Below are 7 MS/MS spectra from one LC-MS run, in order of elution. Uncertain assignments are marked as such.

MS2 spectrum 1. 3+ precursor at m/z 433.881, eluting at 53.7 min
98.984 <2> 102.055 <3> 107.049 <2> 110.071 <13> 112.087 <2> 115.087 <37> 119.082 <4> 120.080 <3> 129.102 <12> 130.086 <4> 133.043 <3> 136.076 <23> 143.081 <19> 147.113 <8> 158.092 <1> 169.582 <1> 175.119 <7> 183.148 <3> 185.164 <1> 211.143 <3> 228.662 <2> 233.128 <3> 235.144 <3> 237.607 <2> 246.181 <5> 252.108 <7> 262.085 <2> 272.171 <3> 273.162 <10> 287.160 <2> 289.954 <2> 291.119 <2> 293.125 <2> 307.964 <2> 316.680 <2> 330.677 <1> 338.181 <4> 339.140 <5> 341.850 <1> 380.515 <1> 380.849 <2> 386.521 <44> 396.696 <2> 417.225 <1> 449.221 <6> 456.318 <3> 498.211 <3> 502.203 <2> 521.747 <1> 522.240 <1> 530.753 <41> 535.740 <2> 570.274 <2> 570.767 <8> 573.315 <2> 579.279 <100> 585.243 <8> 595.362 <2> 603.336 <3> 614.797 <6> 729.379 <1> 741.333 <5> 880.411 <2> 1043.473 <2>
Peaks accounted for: [(175.12, "y1 +R"), (338.18, "y2 +Y"), (498.21, "y3 +C(+57.02)"), (585.24, "y4 +S"), (293.13, "y4++"), (741.33, "y6 +GV"), (449.22, "y7++ +R"), (530.75, "y8++ +Y"), (579.28, "y9++ +P"), (386.52, "y9+++"), (614.80, "y10++ +A"), (143.08, "b2 +AA"), (158.09, "y1-NH3"), (880.41, "y7-NH3"), (1043.47, "y8-NH3"), (521.75, "y8-H2O++"), (522.24, "y8-NH3++"), (570.27, "y9-H2O++"), (570.77, "y9-NH3++"), (115.09, "a2"), (417.23, "int PYR"), (573.32, "int PYRGV"), (112.09, "R-NH3 immonium"), (133.04, "C(cam) immonium"), (136.08, "Y immonium")]
Candidate: AAPYRGVSC(+57.02)YR
Probability: 99%
Theoretical neutral mass: 1298.6190 Da
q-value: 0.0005
Cleavage: one end was not made by the enzyme

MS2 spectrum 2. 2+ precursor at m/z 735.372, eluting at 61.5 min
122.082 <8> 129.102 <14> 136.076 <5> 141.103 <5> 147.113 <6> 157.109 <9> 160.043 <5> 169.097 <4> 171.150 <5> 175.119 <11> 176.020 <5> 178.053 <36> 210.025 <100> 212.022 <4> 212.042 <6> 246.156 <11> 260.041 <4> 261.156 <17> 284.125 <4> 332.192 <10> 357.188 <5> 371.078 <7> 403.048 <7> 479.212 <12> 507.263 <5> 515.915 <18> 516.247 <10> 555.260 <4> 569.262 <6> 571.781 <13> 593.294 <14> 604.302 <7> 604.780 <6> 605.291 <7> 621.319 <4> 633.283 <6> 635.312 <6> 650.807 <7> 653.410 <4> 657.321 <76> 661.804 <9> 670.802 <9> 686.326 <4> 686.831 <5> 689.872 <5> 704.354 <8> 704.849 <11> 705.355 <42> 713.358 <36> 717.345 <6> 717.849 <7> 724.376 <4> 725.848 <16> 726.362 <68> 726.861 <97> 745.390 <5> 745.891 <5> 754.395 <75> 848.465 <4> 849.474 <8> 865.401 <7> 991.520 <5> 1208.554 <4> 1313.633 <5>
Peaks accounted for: no assignments
Candidate: unknown

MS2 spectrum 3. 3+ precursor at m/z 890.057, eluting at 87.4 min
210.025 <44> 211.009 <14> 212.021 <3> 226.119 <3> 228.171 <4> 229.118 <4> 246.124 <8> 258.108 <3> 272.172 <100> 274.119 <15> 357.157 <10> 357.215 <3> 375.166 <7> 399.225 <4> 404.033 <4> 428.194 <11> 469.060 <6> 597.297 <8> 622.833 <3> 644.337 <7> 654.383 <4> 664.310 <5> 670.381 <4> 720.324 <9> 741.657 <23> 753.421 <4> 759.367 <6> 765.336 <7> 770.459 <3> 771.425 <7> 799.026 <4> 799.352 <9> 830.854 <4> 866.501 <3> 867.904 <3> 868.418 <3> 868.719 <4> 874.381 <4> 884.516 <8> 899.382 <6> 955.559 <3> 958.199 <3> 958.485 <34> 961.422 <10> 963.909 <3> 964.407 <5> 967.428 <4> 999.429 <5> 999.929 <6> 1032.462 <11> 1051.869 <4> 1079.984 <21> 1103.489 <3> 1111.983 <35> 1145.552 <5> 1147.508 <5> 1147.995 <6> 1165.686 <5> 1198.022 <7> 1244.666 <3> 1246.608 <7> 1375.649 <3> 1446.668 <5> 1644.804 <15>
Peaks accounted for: [(597.30, "y5"), (664.31, "y11++"), (830.85, "y14++ +AM(+15.99)D"), (899.38, "y15++ +H"), (963.91, "y16++ +E"), (999.43, "y17++ +A"), (1111.98, "y19++ +PQ"), (1147.51, "y20++ +A"), (765.34, "y20+++"), (1198.02, "y21++ +T"), (274.12, "b2 +SW"), (375.17, "b3 +T"), (967.43, "y17-CH4SO++"), (1079.98, "y19-CH4SO++"), (1103.49, "y19-NH3++"), (357.16, "b3-H2O"), (428.19, "b4-H2O"), (246.12, "a2"), (868.72, "precursor-CH4SO+++"), (964.41, "y16++ isotope"), (999.93, "y17++ isotope")]
Candidate: SWTAPQAEHAM(+15.99)DC(+57.02)VRAEDAYTSR
Probability: 90%
Theoretical neutral mass: 2667.1442 Da
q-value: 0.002
Cleavage: one end was not made by the enzyme

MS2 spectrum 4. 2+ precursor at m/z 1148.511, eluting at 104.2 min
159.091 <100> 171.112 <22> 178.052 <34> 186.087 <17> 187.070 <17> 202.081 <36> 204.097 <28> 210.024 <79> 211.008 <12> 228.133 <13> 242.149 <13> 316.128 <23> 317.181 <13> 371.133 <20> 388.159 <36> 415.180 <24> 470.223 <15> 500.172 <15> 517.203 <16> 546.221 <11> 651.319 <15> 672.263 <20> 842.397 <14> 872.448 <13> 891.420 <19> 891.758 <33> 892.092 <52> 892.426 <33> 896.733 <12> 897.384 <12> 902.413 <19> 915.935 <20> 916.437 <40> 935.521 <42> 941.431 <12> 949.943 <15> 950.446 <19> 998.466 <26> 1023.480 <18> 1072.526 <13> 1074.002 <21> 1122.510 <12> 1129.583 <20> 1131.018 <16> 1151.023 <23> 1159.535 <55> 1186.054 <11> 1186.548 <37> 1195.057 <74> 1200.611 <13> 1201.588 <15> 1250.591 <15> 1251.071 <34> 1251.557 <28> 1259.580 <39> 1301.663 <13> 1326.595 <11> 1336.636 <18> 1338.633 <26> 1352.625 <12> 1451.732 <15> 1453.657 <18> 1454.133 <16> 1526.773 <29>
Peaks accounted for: [(204.10, "y2 +QG"), (317.18, "y3 +L"), (872.45, "y9"), (1129.58, "y11 +KE"), (1200.61, "y12 +A"), (1301.66, "y13 +T"), (1526.77, "y15 +PQ"), (171.11, "b2 +AV"), (415.18, "b4 +ED"), (546.22, "b5 +M"), (186.09, "y2-H2O"), (187.07, "y2-NH3"), (892.43, "y18-H3PO4++"), (949.94, "y19-H3PO4++"), (672.26, "b7-H3PO4"), (1326.60, "b13-H3PO4"), (950.45, "y19-H3PO4++ isotope")]
Candidate: AVEDMGS(+79.97)PQTAKEGPSSLNLQG
Probability: 95%
Theoretical neutral mass: 2295.0090 Da
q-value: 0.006

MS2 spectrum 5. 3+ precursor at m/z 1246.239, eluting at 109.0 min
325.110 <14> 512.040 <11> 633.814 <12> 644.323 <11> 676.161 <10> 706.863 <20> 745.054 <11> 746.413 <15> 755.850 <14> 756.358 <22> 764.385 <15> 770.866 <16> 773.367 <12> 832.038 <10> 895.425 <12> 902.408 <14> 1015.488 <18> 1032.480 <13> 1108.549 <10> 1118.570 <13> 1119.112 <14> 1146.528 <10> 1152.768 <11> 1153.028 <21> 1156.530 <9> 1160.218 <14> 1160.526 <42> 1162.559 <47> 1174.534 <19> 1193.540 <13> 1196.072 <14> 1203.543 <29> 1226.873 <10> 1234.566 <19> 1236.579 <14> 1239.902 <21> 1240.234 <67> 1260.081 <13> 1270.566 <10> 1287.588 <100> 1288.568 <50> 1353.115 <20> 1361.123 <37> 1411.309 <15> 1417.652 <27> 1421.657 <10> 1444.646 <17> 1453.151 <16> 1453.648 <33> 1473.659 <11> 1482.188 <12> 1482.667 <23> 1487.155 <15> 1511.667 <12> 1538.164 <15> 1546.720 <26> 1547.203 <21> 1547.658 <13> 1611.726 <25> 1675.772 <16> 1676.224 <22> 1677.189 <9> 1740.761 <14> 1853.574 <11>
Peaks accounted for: [(764.39, "y8"), (895.43, "y9 +M"), (1032.48, "y10 +H"), (1174.53, "y21++"), (1287.59, "y23++ +PE"), (1361.12, "y24++ +F"), (1417.65, "y25++ +L"), (1482.19, "y26++ +E"), (1546.72, "y27++ +E"), (1675.77, "y29++ +EE"), (644.32, "b5"), (773.37, "b6 +E"), (902.41, "b7 +E"), (1015.49, "b8 +L"), (1162.56, "b9 +F"), (1473.66, "y26-NH3++"), (1538.16, "y27-NH3++"), (1239.90, "precursor-H2O+++"), (1240.23, "precursor-NH3+++")]
Candidate: KEKEEEELFPESERPEMLSEQEHMSISGSSAR picked at isotope +1
Probability: 45%
Lower-ranked matches: KEKEEEELFPESERPEMLSEQ(+0.98)EHMSISGSSAR (confidence 20%); something unlisted (confidence 35%)

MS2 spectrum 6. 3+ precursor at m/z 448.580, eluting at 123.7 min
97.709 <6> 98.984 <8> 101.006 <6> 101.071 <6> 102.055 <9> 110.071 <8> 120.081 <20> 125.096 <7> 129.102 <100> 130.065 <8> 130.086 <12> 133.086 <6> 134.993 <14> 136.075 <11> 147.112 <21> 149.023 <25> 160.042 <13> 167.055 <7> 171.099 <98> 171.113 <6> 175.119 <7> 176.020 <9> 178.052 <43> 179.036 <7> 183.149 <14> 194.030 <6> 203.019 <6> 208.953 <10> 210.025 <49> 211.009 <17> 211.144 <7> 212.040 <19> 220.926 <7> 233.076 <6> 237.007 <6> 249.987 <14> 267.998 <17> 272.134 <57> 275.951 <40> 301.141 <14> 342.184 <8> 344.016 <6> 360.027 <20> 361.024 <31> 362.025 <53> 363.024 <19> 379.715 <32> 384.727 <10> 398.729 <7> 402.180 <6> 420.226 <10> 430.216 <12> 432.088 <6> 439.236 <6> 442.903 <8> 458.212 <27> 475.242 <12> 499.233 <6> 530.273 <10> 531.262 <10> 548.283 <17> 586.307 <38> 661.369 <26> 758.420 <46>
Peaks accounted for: [(147.11, "y1 +K"), (420.23, "y3 +C(+57.02)L"), (548.28, "y4 +Q"), (661.37, "y5 +L"), (758.42, "y6 +P"), (379.72, "y6++"), (272.13, "b2 +RD"), (458.21, "b3 +W"), (586.31, "b4 +K"), (342.18, "b5++ +P"), (398.73, "b6++ +L"), (129.10, "y1-H2O"), (130.09, "y1-NH3"), (530.27, "y4-H2O"), (531.26, "y4-NH3"), (430.22, "a3"), (442.90, "precursor-NH3+++"), (402.18, "int LQC(+57.02)"), (499.23, "int PLQC(+57.02)"), (101.07, "Q immonium")]
Candidate: RDWKPLQC(+57.02)LK
Probability: 99%
Theoretical neutral mass: 1342.7180 Da
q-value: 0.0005
Cleavage: one end was not made by the enzyme

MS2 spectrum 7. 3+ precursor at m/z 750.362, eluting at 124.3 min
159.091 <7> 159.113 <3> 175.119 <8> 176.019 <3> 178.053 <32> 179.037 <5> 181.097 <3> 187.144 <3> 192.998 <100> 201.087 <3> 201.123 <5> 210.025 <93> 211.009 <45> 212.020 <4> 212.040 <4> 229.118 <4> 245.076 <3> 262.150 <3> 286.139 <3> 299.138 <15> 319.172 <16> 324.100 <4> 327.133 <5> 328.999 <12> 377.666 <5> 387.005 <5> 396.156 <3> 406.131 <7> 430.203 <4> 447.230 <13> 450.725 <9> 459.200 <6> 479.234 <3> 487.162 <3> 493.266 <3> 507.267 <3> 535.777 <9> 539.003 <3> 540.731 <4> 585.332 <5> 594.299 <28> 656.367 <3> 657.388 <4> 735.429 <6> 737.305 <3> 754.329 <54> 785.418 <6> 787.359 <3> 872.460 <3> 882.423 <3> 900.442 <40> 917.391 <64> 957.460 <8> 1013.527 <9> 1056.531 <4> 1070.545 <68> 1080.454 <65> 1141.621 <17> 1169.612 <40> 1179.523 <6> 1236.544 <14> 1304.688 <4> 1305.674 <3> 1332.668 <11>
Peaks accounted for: no assignments
Candidate: not identified

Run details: Organisms in this study: Homo sapiens and Mus musculus. Protease for the digest: trypsin. Spectrometer: Q Exactive.